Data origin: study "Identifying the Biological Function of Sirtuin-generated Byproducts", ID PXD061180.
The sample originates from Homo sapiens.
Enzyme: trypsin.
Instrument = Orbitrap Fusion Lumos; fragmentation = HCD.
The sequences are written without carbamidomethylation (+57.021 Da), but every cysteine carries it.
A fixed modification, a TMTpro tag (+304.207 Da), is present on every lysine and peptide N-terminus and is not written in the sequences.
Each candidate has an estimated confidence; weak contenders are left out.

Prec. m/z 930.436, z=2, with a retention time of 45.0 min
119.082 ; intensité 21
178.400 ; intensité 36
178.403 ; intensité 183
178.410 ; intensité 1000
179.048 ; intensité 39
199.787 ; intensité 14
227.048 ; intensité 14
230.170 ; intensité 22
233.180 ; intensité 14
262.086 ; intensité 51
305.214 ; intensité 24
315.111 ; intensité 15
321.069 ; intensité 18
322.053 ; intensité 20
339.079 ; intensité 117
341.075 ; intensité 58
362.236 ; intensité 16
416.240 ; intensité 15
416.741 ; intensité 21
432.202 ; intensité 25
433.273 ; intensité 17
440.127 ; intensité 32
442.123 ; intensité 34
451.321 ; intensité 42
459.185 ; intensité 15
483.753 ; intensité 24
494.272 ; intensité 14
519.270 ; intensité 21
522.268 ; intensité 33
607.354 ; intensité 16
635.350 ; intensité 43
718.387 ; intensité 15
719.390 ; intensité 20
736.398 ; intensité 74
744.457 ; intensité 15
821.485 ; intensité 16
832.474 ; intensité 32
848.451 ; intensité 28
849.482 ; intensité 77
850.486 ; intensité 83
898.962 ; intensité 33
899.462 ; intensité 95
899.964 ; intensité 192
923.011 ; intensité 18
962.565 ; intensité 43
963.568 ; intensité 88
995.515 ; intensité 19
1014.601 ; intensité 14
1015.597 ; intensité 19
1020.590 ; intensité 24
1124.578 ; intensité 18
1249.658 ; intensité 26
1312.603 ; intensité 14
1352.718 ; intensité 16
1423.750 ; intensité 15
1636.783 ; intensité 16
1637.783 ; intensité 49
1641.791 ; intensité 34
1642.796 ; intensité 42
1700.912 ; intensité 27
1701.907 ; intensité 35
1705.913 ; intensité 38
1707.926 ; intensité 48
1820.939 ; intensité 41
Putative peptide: GCITIIGGGDTATCC
Match probability: 0.99
Modified residues: only the fixed ones; Chemical formula: C68[13C]7H127N19[15N]2O27S3; Monoisotopic mass: 1858.8548 Da; Share of listed intensity explained: 20%; Cleavages seen: 9 of 14; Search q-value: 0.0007; Protein match: Phosphoglycerate kinase 1 (PGK1, P00558); Location: 366-380; Protein's organism: Homo sapiens; Precursor neutral mass: 1858.857 Da; Peptide ends: one end was not made by the enzyme
Peak annotations:
179.05: y1
305.21: tag ion
321.07: y2-H2O
339.08: y2
362.24: b1
440.13: y3
494.27: a2
522.27: b2
607.35: a3
635.35: b3
718.39: b4-H2O
736.40: b4
821.49: a5
849.48: b5
850.49: b5 isotope
962.57: b6